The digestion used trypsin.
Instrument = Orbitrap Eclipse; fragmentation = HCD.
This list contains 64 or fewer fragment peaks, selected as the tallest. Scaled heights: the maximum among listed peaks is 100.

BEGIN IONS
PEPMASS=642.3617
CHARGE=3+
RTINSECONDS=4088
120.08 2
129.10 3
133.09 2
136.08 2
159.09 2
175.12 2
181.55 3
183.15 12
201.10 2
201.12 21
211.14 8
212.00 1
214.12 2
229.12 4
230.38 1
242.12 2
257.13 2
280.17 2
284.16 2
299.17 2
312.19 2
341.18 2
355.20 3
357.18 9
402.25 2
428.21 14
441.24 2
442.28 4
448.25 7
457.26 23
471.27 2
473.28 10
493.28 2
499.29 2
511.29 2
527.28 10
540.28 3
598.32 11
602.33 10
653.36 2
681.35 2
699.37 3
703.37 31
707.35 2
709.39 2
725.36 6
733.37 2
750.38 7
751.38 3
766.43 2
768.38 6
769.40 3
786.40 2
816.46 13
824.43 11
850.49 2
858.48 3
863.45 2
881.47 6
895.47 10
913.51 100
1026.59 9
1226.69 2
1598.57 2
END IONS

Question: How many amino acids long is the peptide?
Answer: A total of 18 residues.

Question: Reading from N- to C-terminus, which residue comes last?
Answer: Arginine, symbol R.

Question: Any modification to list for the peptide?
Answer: Negative.

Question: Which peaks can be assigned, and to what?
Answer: y1 = 175.12; int(LP-CO) = 183.15; a2 = 201.12; int(LP) = 211.14; b2 = 229.12; int(QAV) = 299.17; int(PLT) = 312.19; b3 = 357.18; y3 = 402.25; b4 = 428.21; y8-H2O^2 = 448.25; y8^2 = 457.26; y4 = 473.28; a5 = 499.29; b5 = 527.28; b6 = 598.32; y5 = 602.33; b7-H2O = 681.35; b7 = 699.37; y6 = 703.37; b8-H2O = 768.38; b8 = 786.40; y7 = 816.46; b9-H2O = 881.47; y8 = 913.51; y9 = 1026.59

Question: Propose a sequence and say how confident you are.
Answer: DIQAVATSLLPLTEANLR, 0.99

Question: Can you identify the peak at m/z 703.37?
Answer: Identity of m/z 703.37: y6 - the last 6 residues (TEANLR), charge 1+.

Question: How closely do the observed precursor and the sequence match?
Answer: The error is +0.2 ppm, given a calculated m/z of 642.3616.